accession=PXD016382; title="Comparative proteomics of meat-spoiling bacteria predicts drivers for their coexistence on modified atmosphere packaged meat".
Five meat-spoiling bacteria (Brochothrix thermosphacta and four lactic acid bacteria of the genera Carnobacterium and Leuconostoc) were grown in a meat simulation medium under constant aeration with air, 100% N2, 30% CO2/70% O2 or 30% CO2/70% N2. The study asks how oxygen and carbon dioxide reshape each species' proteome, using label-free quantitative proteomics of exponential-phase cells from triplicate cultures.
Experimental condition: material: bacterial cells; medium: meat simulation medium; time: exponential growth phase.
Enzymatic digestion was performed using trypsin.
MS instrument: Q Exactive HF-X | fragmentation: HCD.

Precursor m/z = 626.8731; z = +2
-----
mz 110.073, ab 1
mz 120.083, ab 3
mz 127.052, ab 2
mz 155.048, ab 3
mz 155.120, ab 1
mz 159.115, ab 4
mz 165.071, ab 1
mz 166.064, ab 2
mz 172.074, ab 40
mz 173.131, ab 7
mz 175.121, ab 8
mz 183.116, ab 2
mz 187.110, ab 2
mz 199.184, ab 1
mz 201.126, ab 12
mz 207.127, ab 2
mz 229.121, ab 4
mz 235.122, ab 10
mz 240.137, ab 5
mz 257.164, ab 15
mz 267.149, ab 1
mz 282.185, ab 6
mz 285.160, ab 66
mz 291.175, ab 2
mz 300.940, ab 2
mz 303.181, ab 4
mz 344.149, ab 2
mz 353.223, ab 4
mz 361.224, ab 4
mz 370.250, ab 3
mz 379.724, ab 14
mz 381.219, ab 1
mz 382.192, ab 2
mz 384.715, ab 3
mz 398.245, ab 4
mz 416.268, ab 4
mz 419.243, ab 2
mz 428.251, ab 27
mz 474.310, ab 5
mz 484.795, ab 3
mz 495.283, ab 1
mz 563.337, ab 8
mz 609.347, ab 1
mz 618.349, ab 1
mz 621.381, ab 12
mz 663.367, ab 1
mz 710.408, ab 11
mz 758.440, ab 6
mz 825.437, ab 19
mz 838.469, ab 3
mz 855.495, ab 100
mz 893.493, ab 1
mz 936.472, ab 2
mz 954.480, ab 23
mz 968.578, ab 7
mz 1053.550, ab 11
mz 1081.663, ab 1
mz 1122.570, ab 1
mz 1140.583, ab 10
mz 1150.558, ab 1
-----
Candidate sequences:
- GNLLPHFISVR [confident, 99%]
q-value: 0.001 | Protein's organism: Carnobacterium divergens | Neutral mass: 1251.732 Da | Peptide ends: one end was not made by the enzyme | Residues whose order the peaks leave open: G1-N2, S9-V10
Peak labels:
175.121 y1
361.224 y3
474.310 y4
621.381 y5
758.440 y6
379.724 y6 2+
855.495 y7
428.251 y7 2+
968.578 y8
484.795 y8 2+
1081.663 y9
172.074 b2
285.160 b3
398.245 b4
838.469 y7-NH3
419.243 y7-H2O 2+
155.048 b2-NH3
267.149 b3-H2O
381.219 b4-NH3
257.164 a3
370.250 a4
159.115 int. SV-CO
173.131 int. IS-CO
183.116 int. IS-H2O
187.110 int. SV
201.126 int. IS
207.127 int. PH-CO
235.122 int. PH
382.192 int. PHF
110.073 immonium H
120.083 immonium F